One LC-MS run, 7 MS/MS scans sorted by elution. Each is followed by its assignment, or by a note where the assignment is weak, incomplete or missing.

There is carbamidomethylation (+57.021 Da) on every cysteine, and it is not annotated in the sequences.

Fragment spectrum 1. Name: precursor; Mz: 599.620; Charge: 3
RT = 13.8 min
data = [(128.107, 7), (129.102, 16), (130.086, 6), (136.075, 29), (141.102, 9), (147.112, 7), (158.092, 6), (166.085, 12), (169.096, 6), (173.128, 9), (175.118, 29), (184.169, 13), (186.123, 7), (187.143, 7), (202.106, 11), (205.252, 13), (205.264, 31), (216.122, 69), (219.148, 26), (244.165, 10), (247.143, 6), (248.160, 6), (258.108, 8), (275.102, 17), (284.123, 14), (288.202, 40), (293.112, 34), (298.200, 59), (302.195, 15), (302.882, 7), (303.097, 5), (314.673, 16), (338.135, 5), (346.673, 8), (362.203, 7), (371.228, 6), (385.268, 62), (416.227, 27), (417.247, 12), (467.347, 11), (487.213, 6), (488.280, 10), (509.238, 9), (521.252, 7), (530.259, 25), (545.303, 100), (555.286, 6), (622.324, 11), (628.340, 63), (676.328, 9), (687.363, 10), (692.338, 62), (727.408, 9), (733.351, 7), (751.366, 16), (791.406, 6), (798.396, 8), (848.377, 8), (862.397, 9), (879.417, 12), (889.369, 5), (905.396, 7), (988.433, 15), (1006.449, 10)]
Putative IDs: {"VFDK(+27.99)ESNGTVM(+15.99)GAELR": "about even", "VFDKES(+27.99)NGTVM(+15.99)GAELR": "less likely", "(+27.99)-VFDKESNGTVM(+15.99)GAELR": "less likely"}
Peaks accounted for (top candidate):
| m/z | ion |
|---|---|
| 158.092 | y1-17 |
| 175.118 | y1 |
| 219.148 | a2 |
| 247.143 | b2 |
| 258.108 | int(GAE) |
| 288.202 | y2 |
| 314.673 | y6-64(2+) |
| 346.673 | y6(2+) |
| 417.247 | y3 |
| 487.213 | int(K(+27.99)ESN) |
| 488.280 | y4 |
| 545.303 | y5 |
| 628.340 | y6-64 |
| 692.338 | y6 |
| 727.408 | y7-64 |
| 791.406 | y7 |
| 848.377 | b7 |
| 905.396 | b8 |
| 988.433 | b9-18 |
| 1006.449 | b9 |

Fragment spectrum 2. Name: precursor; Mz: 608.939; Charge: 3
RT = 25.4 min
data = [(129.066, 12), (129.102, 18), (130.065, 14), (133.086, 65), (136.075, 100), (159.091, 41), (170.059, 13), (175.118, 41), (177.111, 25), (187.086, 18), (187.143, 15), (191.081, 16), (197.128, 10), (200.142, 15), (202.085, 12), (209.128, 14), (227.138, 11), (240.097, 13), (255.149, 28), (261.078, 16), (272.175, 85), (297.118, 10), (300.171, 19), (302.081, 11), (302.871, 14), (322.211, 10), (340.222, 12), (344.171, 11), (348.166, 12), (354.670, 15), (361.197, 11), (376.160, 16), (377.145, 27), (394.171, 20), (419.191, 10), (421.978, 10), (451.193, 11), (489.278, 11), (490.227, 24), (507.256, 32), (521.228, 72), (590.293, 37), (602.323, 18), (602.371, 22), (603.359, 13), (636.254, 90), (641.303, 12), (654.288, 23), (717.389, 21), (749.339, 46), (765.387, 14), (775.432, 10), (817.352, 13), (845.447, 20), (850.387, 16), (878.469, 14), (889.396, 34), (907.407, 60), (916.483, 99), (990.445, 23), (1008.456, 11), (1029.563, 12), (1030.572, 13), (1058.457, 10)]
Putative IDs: {"KGADIM(+15.99)YTGTLDCWR, carrying a sodium ion in place of a proton (+21.982 Da) at an undetermined site": "highly likely"}
Peaks accounted for:
| m/z | ion |
|---|---|
| 129.066 | int(GA) |
| 136.075 | immonium Y |
| 159.091 | immonium W |
| 175.118 | y1 |
| 344.171 | y2-17 |
| 361.197 | y2 |
| 376.160 | b4-18 |
| 377.145 | b4-17 |
| 394.171 | b4 |
| 451.193 | b8-17(2+) |
| 490.227 | b5-17 |
| 507.256 | b5 |
| 521.228 | y3 |
| 590.293 | b6-64 |
| 636.254 | y4 |
| 654.288 | b6 |
| 749.339 | y5 |
| 817.352 | b7 |
| 850.387 | y6 |
| 889.396 | y7-18 |
| 907.407 | y7 |
| 990.445 | y8-18 |
| 1008.456 | y8 |
| 1058.457 | b10-18 |

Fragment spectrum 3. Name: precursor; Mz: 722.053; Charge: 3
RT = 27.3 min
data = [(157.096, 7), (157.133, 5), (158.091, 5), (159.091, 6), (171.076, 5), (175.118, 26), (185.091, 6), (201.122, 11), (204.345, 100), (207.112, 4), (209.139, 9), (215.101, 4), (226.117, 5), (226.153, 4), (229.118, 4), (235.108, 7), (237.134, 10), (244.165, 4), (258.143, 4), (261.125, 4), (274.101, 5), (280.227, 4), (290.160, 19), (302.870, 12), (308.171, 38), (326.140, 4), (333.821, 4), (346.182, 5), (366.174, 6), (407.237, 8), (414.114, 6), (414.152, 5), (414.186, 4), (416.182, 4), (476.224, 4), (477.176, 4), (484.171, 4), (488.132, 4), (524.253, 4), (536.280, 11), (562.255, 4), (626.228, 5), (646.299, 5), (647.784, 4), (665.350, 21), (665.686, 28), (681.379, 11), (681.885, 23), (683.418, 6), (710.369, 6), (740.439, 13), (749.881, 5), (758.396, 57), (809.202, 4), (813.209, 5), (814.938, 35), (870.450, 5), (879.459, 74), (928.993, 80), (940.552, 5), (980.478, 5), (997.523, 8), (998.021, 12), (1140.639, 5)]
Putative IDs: {"GIHVEIPGAQAESLGPLQVAR with a sodium ion in place of a proton (+21.982 Da) (unlocalised)": "about even"}
Peaks accounted for:
| m/z | ion |
|---|---|
| 158.091 | y1-17 |
| 175.118 | y1 |
| 201.122 | int(SL) |
| 209.139 | int(HV-28) |
| 226.117 | int(PGA) |
| 229.118 | int(VE) |
| 237.134 | int(HV) |
| 258.143 | int(SLG) |
| 290.160 | b3-18 |
| 308.171 | b3 |
| 366.174 | int(HVE) |
| 407.237 | b4 |
| 536.280 | b5 |
| 665.350 | y19(3+) |
| 665.686 | y19(3+) isotope |
| 683.418 | y6 |
| 740.439 | y7 |
| 749.881 | y15-17(2+) |
| 758.396 | y15(2+) |
| 814.938 | y16(2+) |
| 870.450 | y17-18(2+) |
| 879.459 | y17(2+) |
| 928.993 | y18(2+) |
| 940.552 | y9 |
| 997.523 | y19(2+) |
| 998.021 | y19(2+) isotope |

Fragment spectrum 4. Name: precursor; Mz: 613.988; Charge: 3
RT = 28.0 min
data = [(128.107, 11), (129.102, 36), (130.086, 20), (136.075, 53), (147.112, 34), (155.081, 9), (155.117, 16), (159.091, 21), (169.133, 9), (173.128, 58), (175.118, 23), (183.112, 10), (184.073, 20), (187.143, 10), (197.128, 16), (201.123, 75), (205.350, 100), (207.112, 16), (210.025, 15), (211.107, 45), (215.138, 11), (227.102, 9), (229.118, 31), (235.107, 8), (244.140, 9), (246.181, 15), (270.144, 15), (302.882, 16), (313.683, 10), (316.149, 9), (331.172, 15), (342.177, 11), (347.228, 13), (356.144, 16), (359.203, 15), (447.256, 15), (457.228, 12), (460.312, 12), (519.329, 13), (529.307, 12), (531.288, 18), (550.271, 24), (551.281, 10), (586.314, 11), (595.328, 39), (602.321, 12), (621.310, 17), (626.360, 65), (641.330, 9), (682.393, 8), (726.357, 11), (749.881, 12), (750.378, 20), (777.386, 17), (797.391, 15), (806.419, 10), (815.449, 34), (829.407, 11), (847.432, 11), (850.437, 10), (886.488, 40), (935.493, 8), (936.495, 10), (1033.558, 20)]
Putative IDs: {"(+42.01)-VSLDVNHFAPEELTVK": "highly likely"}
Modifications: acetylation on the N-terminus
Theoretical neutral mass: 1838.9414 Da
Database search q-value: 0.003
Peaks accounted for:
| m/z | ion |
|---|---|
| 129.102 | y1-18 |
| 130.086 | y1-17 |
| 147.112 | y1 |
| 201.123 | a2 |
| 211.107 | b2-18 |
| 229.118 | b2 |
| 246.181 | y2 |
| 316.149 | int(SLD) |
| 347.228 | y3 |
| 356.144 | int(PEE) |
| 457.228 | b4 |
| 460.312 | y4 |
| 749.881 | y13(2+) |
| 750.378 | y13(2+) isotope |
| 806.419 | y14(2+) |
| 815.449 | y7 |
| 847.432 | b15(2+) |
| 886.488 | y8 |
| 1033.558 | y9 |

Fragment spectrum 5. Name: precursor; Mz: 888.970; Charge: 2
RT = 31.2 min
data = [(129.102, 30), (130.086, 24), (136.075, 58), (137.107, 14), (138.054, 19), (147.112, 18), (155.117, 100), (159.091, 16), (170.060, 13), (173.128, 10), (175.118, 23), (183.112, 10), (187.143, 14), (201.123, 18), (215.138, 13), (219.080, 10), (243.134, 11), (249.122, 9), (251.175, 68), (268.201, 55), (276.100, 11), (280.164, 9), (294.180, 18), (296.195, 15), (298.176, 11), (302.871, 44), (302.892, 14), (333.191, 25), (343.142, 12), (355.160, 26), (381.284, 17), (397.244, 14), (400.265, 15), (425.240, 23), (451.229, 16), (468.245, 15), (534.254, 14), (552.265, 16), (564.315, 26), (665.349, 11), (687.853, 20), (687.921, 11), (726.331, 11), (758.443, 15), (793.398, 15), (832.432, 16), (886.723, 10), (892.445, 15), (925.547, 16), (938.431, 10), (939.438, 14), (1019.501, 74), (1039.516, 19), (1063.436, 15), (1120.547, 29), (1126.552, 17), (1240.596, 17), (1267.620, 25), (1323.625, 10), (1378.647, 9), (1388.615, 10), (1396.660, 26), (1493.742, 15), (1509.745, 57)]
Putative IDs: {"(+26.02)-IKIEFTPEQIEEFK": "about even"}
Peaks accounted for:
| m/z | ion |
|---|---|
| 129.102 | y1-18 |
| 130.086 | y1-17 |
| 147.112 | y1 |
| 251.175 | b2-17 |
| 268.201 | b2 |
| 294.180 | y2 |
| 355.160 | int(PEQ) |
| 381.284 | b3 |
| 468.245 | int(PEQI) |
| 534.254 | y4-18 |
| 552.265 | y4 |
| 665.349 | y5 |
| 726.331 | int(PEQIEE) |
| 758.443 | b6 |
| 1019.501 | y8 |
| 1120.547 | y9 |
| 1267.620 | y10 |
| 1378.647 | y11-18 |
| 1396.660 | y11 |
| 1509.745 | y12 |

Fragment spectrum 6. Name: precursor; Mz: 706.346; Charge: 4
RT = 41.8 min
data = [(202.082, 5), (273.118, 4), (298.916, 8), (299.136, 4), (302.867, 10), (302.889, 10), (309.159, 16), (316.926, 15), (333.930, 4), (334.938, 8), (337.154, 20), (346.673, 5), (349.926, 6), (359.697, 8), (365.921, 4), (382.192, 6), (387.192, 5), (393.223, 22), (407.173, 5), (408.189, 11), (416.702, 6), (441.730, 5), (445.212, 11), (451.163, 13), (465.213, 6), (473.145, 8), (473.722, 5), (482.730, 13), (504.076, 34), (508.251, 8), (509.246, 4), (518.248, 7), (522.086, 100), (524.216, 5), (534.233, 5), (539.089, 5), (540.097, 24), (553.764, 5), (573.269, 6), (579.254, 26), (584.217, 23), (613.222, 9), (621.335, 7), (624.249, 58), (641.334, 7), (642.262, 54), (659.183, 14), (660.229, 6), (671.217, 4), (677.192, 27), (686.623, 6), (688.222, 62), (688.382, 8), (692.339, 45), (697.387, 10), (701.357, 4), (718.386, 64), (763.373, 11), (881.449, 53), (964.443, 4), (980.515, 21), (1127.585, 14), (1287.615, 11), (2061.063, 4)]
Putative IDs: {"(+26.02)-YFAGNLASGGAAGATSLCFVYPLDFAR": "highly likely"}
Modifications: an acetaldehyde adduct on the N-terminus
Theoretical neutral mass: 2821.3534 Da
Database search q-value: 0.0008
Peaks accounted for:
| m/z | ion |
|---|---|
| 202.082 | int(SGG) |
| 273.118 | int(ASGG) |
| 309.159 | a2 |
| 337.154 | b2 |
| 359.697 | y6(2+) |
| 393.223 | y3 |
| 407.173 | int(CFV) |
| 408.189 | b3 |
| 465.213 | b4 |
| 508.251 | y4 |
| 579.254 | b5 |
| 621.335 | y5 |
| 692.339 | b6 |
| 701.357 | y6-17 |
| 718.386 | y6 |
| 763.373 | b7 |
| 881.449 | y7 |
| 964.443 | b10 |
| 980.515 | y8 |
| 1127.585 | y9 |
| 1287.615 | y10 |

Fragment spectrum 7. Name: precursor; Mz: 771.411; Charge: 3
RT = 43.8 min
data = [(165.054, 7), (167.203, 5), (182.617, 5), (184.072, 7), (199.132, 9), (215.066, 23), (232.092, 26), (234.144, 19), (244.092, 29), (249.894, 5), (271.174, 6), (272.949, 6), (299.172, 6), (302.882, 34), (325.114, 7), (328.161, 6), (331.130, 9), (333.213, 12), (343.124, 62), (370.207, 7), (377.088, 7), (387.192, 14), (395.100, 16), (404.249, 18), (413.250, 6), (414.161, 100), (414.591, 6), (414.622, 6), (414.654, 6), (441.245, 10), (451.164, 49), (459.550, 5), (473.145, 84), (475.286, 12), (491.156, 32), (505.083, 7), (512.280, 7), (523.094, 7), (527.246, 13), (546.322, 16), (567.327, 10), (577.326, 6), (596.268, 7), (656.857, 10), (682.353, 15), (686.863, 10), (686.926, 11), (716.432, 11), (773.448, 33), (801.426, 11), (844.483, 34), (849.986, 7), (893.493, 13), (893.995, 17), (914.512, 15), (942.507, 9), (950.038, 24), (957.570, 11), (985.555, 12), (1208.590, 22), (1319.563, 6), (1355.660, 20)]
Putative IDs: {"MGDQALSFLKDFLAGGIAAAVSK isolated at M+2": "highly likely"}
Modifications: none
Theoretical neutral mass: 2309.2090 Da
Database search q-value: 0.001
Peaks accounted for:
| m/z | ion |
|---|---|
| 234.144 | y2 |
| 333.213 | y3 |
| 404.249 | y4 |
| 475.286 | y5 |
| 546.322 | y6 |
| 716.432 | y8 |
| 773.448 | y9 |
| 844.483 | y10 |
| 957.570 | y11 |

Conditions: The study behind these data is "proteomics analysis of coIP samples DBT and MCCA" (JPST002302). Species: Mus musculus. Sample conditions: genotype: wild type; treatment: anti-MCCA antibody pull-down. Proteolytic enzyme: trypsin. Note that the data were acquired on Q Exactive with HCD fragmentation.